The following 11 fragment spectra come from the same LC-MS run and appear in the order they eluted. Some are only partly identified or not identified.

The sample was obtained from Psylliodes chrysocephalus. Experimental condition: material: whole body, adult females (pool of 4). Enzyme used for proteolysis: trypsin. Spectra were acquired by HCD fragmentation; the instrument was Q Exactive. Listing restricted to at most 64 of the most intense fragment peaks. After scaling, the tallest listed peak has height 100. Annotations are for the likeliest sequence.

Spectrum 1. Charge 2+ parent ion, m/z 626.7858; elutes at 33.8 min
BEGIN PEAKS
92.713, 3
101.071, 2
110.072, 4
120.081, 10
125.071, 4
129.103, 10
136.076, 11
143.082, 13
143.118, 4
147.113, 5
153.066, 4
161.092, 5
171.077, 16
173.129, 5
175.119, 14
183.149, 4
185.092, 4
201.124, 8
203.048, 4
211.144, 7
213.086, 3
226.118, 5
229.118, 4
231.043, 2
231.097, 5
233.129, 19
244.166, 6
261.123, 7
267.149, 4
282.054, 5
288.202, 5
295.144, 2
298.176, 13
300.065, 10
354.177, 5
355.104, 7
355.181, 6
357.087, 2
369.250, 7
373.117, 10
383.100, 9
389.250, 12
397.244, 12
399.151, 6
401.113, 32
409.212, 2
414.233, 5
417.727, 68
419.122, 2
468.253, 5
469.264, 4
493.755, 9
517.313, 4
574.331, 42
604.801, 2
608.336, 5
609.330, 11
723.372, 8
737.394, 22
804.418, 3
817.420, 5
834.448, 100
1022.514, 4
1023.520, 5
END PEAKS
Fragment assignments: y1 +R = 175.12, y2 +I = 288.20, y3 +T = 389.25, y4 +Q = 517.31, y5 +G = 574.33, y6 +Y = 737.39, y7 +P = 834.45, y7++ = 417.73, y8++ +T = 468.25, y9 +S = 1022.51, b2 +C(pyrocam)S = 231.04, b4 +ST = 419.12, y7-NH3 = 817.42, y7-NH3++ = 409.21, b3-H2O = 300.07, b4-H2O = 401.11, a2 = 203.05, PY-CO internal = 233.13, PY internal = 261.12, Imm-Q = 101.07, Imm-Y = 136.08, y9 isotope = 1023.52
Best hit: C(pyrocam)SSTPYGQTIR (prob. 75%)

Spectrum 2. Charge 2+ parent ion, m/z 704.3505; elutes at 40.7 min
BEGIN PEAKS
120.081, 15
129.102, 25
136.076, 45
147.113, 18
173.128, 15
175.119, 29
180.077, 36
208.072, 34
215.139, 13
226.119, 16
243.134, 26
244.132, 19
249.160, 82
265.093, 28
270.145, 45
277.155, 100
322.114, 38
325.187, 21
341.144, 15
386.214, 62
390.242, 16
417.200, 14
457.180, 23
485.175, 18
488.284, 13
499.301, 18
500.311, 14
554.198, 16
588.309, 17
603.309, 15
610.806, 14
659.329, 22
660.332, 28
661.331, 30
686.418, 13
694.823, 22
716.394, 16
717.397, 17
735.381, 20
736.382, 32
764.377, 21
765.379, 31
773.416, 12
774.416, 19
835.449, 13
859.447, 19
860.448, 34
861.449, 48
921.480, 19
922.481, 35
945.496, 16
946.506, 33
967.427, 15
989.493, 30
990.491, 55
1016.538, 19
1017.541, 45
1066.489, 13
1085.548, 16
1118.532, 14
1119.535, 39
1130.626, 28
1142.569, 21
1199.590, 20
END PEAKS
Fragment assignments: y1 +R = 175.12, y3 +PN = 386.21, y4 +L = 499.30, y5 +C(cam) = 659.33, y7 +SL = 859.45, b4 = 417.20, b3-H2O = 270.15, y5 isotope = 660.33, y5 2nd isotope = 661.33, y7 isotope = 860.45, y7 2nd isotope = 861.45
Best hit: SSLEESLC(cam)LPNR via the M+3 peak (prob. 85%)

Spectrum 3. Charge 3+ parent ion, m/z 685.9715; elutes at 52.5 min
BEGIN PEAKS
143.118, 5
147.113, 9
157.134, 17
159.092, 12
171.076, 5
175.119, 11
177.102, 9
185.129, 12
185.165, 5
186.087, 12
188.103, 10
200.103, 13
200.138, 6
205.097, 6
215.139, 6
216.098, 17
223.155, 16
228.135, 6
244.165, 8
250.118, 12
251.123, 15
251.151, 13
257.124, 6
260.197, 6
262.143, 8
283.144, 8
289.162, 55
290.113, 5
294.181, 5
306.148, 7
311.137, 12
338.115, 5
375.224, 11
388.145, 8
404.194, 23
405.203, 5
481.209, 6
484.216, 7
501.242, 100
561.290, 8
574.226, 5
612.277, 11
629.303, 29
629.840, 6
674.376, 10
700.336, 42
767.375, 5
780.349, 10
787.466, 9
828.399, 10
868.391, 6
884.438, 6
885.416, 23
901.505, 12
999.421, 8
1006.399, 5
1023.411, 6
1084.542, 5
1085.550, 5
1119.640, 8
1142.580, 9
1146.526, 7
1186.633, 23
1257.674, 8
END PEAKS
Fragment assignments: y1 +R = 175.12, y2 +N = 289.16, y3 +D = 404.19, y4 +P = 501.24, y4++ = 251.12, y5 +Q = 629.30, y6 +A = 700.34, y7 +Q = 828.40, y8 +G = 885.42, y11 +GGF = 1146.53, b2 +NT = 216.10, b4 +GD = 388.15, b5 +W = 574.23, b10 = 1023.41, y4-NH3 = 484.22, y5-NH3 = 612.28, y5-H2O++ = 306.15, y8-NH3 = 868.39, b10-NH3 = 1006.40, a2 = 188.10, GF-CO internal = 177.10, GQ internal = 186.09, QA internal = 200.10, GF internal = 205.10, GQA internal = 257.12, Imm-W = 159.09
Best hit: NTGDWSFTGGFGQAQPDNR via the M+1 peak (prob. 99%)

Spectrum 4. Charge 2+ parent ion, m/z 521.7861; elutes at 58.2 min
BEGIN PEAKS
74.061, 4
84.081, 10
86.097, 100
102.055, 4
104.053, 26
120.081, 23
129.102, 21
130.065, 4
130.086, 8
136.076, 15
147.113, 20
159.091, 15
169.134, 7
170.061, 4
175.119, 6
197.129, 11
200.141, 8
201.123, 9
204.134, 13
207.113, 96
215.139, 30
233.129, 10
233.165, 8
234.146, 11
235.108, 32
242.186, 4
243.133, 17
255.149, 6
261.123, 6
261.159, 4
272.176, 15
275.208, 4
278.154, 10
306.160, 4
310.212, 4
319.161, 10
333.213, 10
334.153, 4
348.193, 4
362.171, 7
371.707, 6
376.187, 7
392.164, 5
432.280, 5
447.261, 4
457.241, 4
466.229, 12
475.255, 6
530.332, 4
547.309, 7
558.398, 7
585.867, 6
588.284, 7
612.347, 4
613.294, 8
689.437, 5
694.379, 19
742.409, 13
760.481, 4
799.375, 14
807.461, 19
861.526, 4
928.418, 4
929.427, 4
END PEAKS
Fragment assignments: y1 +K = 147.11, y2 +S = 234.15, y3 +V = 333.21, y4 +V = 432.28, y5 +D = 547.31, y6 +F = 694.38, y7 +L = 807.46, b2 +SF = 235.11, b3 +L = 348.19, y1-H2O = 129.10, y1-NH3 = 130.09, a2 = 207.11, FL-CO internal = 233.17, FL internal = 261.16, FDV internal = 362.17, LFD internal = 376.19, LFDV internal = 475.26, Imm-K-NH3 = 84.08, Imm-L/I = 86.10, Imm-F = 120.08
Best hit: SFLFDVVSK via the M+1 peak (prob. 99%)

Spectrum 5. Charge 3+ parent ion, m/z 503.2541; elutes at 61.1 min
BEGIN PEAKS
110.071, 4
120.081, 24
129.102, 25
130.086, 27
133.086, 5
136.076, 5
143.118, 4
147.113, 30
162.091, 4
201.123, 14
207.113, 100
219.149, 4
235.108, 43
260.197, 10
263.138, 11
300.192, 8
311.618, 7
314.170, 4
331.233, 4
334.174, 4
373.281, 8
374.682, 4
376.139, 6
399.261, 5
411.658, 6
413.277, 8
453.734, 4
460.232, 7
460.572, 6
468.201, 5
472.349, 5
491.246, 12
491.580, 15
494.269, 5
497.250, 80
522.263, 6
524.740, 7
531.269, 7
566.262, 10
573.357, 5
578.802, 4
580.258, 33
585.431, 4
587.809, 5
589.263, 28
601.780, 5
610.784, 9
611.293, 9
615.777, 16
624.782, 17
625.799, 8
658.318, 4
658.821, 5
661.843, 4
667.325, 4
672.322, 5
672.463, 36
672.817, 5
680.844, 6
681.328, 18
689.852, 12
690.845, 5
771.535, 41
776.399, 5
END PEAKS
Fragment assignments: y1 +K = 147.11, y2 +L = 260.20, y3 +A = 331.23, y5 +LE = 573.36, y9++ = 531.27, y10++ +L = 587.81, y12++ +GF = 689.85, b6++ = 376.14, b7++ +A = 411.66, b8++ +I = 468.20, b9++ +L = 524.74, b10++ +E = 589.26, b11++ +A = 624.78, b12++ +L = 681.33, y1-H2O = 129.10, y1-NH3 = 130.09, y8-H2O++ = 453.73, y9-H2O++ = 522.26, y10-H2O++ = 578.80, y12-H2O++ = 680.84, b10-H2O++ = 580.26, b11-H2O++ = 615.78, b12-H2O++ = 672.32, precursor-H2O+++ = 497.25, LEA internal = 314.17, Imm-H = 110.07, Imm-F = 120.08
Best hit: EGFLHEAILEALK with a calcium ion in place of two protons (+37.947 Da); the site is not settled (prob. 90%)

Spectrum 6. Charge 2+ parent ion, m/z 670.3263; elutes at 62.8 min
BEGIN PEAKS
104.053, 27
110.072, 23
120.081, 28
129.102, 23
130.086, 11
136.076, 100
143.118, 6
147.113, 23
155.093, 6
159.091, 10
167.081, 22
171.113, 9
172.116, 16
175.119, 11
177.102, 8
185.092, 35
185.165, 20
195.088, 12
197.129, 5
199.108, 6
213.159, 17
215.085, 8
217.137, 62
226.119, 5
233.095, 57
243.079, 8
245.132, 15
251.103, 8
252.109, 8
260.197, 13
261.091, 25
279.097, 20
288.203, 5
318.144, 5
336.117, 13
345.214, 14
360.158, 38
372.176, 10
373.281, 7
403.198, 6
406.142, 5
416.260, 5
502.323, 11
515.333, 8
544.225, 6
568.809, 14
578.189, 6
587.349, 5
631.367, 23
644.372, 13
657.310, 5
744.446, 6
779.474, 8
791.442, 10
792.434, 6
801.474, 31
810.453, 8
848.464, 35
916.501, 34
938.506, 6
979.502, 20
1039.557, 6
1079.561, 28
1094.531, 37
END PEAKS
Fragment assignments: y1 +K = 147.11, y2 +I = 260.20, y3 +L = 373.28, y4 +E = 502.32, y5 +Q(deam) = 631.37, y6 +I = 744.45, y7 +G = 801.47, y8 +D = 916.50, y9 +Y = 1079.56, b2 +EM = 261.09, y1-H2O = 129.10, y1-NH3 = 130.09, b2-H2O = 243.08, b3-H2O = 406.14, b5-H2O = 578.19, a2 = 233.10, YDG internal = 336.12, IQ(deam)E internal = 372.18, Imm-M = 104.05, Imm-Y = 136.08
Best hit: EMYDGIQ(deam)ELIK (prob. 99%)

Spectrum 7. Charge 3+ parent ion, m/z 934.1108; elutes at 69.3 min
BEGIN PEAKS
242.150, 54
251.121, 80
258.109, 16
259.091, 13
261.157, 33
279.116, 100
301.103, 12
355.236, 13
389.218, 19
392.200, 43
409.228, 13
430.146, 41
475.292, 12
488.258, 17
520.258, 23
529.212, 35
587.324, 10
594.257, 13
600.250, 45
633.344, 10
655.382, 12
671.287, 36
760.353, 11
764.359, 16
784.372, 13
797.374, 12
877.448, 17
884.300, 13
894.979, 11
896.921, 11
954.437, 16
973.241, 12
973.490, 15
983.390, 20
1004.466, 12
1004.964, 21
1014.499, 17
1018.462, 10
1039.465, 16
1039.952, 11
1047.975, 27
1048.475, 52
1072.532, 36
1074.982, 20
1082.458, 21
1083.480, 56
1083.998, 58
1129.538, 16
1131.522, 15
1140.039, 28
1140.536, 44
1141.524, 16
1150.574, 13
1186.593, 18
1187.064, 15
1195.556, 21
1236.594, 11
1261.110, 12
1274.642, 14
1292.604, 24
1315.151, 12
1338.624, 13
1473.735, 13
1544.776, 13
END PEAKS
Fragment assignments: y2 +NK = 261.16, y4 +TL = 475.29, y6 +C(cam)E = 764.36, y7 +L = 877.45, y8 +H = 1014.50, y9 +D = 1129.54, y10 +Y = 1292.60, y12++ +NL = 760.35, y15++ +TGD = 896.92, y17++ +TN = 1004.47, y18++ +S = 1047.98, y19++ +A = 1083.48, y20++ +L = 1140.04, b2 +MF = 279.12, b3 +L = 392.20, b4 +Q = 520.26, b5 +L = 633.34, y18-NH3++ = 1039.47, y19-NH3++ = 1074.98, y20-NH3++ = 1131.52, y21-NH3++ = 1195.56, a2 = 251.12, LQ internal = 242.15, LQL internal = 355.24, FLQ internal = 389.22, y17++ isotope = 1004.96, y18++ isotope = 1048.48, y20++ isotope = 1140.54
Best hit: MFLQLASTNTGDNLYDHLC(cam)ETLNK via the M+2 peak (prob. 85%); or MFLQLASTN(deam)TGDNLYDHLC(cam)ETLNK via the M+1 peak (prob. 15%)
The extra dalton could be deamidation or an isotope peak.

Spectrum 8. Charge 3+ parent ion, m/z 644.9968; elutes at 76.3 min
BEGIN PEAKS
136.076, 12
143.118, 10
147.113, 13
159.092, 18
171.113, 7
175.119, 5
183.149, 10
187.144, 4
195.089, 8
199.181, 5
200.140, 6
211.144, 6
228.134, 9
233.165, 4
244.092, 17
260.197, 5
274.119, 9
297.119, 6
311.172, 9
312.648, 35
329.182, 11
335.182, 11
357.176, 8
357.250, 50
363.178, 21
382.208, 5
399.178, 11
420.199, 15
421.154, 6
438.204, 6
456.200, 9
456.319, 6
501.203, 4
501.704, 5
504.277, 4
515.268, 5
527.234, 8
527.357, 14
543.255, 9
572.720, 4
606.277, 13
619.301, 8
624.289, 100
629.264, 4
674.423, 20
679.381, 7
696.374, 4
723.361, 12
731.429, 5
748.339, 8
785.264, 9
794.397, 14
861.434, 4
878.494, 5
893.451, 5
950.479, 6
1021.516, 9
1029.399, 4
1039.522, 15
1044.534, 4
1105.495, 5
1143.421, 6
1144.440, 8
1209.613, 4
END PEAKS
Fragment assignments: y3 +HGW = 399.18, y4 +G = 456.20, y5 +A = 527.23, y6 +P = 624.29, y6++ = 312.65, y7 +V = 723.36, y8 +A = 794.40, y9 +V = 893.45, y10 +G = 950.48, y11 +A = 1021.52, b3 +ADG = 244.09, b4 +L = 357.18, b5 +W = 543.26, b11 = 1039.52, b13 +VA = 1209.61, a4 = 329.18, GL-CO internal = 143.12, GL internal = 171.11, GH internal = 195.09, AGV internal = 228.13, PAGH internal = 363.18, PAGHG internal = 420.20, Imm-W = 159.09
Best hit: ADGLWGPTLAGVAVPAGHGW via the M+1 peak (prob. 99%)

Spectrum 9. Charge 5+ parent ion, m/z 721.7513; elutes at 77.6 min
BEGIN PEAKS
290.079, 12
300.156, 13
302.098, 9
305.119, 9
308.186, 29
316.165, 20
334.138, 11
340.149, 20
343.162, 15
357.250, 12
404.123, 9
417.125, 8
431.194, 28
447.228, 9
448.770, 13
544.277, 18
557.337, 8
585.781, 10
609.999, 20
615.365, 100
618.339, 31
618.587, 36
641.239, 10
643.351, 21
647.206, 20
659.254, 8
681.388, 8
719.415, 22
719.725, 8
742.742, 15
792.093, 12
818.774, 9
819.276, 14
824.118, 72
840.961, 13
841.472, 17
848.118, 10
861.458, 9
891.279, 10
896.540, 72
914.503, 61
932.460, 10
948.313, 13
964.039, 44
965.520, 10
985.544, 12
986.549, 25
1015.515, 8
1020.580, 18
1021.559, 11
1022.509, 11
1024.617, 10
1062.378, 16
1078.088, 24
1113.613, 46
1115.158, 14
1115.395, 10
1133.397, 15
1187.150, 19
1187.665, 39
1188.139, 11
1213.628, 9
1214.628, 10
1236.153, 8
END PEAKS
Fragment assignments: y5 = 615.37, y5++ = 308.19, y8 +PAI = 896.54, y8++ = 448.77, y9 +K = 1024.62, y12++ +HIY = 719.42, y14++ +QD = 840.96, y15++ +F = 914.50, y15+++ = 610.00, y16++ +V = 964.04, y17++ +L = 1020.58, y18++ +D = 1078.09, y19++ +A = 1113.61, y19+++ = 742.74, y20++ +F = 1187.15, y21+++ +P = 824.12, b6 = 659.25, b7 +C(cam) = 819.28, b8 +E = 948.31, b9 +N = 1062.38, b10 +A = 1133.40, b3-H2O = 340.15, b6-H2O = 641.24, b10-H2O = 1115.40, C(cam)E internal = 290.08, ADL internal = 300.16, DEG internal = 302.10, APF internal = 316.17, FAD internal = 334.14, C(cam)EN internal = 404.12, DEGD internal = 417.13, PFAD internal = 431.19, PFADL internal = 544.28
Best hit: ELDEGDC(cam)ENAPFADLVFQDHIYKPAIPLMVR via the M+2 peak (prob. 98%)

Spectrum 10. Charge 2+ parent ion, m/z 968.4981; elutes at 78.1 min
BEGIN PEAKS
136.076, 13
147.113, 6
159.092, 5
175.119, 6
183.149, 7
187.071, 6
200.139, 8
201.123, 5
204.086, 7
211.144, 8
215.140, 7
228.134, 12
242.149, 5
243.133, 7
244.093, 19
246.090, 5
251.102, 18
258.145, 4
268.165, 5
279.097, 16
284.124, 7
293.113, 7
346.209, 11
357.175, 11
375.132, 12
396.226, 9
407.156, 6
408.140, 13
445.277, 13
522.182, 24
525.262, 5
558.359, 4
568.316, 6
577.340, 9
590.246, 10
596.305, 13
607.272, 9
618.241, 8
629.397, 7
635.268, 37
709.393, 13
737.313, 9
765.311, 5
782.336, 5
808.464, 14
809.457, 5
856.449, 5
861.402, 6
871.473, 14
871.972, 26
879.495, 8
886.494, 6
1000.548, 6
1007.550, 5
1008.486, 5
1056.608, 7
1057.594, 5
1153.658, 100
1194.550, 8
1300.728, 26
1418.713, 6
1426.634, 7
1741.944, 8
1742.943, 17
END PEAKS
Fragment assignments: y1 +K = 147.11, y3 +AQ = 346.21, y4 +V = 445.28, y5 +I = 558.36, y6 +A = 629.40, y8 +QE = 886.49, y10 +GL = 1056.61, y11 +P = 1153.66, y12 +F = 1300.73, b2 +DY = 279.10, b3 +E = 408.14, b4 +N = 522.18, b5 +L = 635.27, b6 +F = 782.34, y2-NH3 = 258.15, b5-NH3 = 618.24, b6-NH3 = 765.31, a2 = 251.10, a5 = 607.27, NL-CO internal = 200.14, NL internal = 228.13, LQ internal = 242.15, EN internal = 244.09, PGL internal = 268.17, YE internal = 293.11, ENL internal = 357.18, PGLQ internal = 396.23, YEN internal = 407.16, PGLQEA internal = 596.31, Imm-Y = 136.08
Best hit: DYENLFPGLQEAIVAQK via the M+1 peak (prob. 99%)

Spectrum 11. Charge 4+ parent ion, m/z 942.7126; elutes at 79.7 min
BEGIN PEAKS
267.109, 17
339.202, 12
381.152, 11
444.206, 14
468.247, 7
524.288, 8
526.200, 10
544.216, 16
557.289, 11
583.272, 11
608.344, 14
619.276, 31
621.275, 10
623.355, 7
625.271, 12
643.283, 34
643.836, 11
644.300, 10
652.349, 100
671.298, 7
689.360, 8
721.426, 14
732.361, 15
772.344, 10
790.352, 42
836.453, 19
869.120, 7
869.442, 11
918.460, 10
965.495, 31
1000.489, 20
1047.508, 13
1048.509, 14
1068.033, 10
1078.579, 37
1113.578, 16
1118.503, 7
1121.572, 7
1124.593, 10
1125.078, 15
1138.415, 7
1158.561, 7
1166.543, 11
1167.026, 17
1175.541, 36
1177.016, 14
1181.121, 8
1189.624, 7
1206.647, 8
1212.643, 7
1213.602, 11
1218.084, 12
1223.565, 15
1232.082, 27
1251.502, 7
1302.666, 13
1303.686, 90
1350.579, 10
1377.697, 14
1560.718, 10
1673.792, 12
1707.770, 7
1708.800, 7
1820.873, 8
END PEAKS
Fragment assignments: y5 = 608.34, y6 +I = 721.43, y7 +D = 836.45, y8 +E = 965.50, y9 +L = 1078.58, y10 +Q = 1206.65, y11 +P = 1303.69, y11++ = 652.35, b2 +EH = 267.11, b3 +N = 381.15, b4 +Y = 544.22, b5 +V = 643.28, b6 +F = 790.35, b7++ +P = 444.21, b8 +L = 1000.49, b9 +L = 1113.58, b9++ = 557.29, b10 +V = 1212.64, b18++ = 1118.50, b19++ +N = 1175.54, b20++ +I = 1232.08, y10-NH3 = 1189.62, y11-NH3++ = 643.84, b4-H2O = 526.20, b5-H2O = 625.27, b6-H2O = 772.34, b19-NH3++ = 1167.03, b20-NH3++ = 1223.57, IPQ internal = 339.20, PQLE internal = 468.25, PQLED internal = 583.27
Best hit: EHNYVFPLLVENC(cam)GYREDNIPQLEDISNFLK via the M+2 peak (prob. 99%)